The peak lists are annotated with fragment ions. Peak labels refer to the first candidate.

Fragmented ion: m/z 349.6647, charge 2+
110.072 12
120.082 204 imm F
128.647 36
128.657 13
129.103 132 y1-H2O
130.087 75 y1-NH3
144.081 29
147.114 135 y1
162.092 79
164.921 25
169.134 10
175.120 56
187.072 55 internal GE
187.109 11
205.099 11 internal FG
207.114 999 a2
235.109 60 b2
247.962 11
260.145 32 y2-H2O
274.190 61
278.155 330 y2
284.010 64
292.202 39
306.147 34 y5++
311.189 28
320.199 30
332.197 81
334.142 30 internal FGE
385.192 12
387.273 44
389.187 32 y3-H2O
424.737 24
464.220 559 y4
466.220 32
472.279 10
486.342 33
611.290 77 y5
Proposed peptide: SFGEMK
Chance of being right: 0.90
Elemental formula: C30H47N7O10S
Calculated monoisotopic mass: 697.3105 Da
Error: +6.2 ppm
Explained intensity: 79%
Bond coverage: 4 of 5
Residues whose order the peaks leave open: G3-E4

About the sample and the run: Sample source (organism): Homo sapiens. The proteins underwent trypsin digestion. Fragmented by HCD.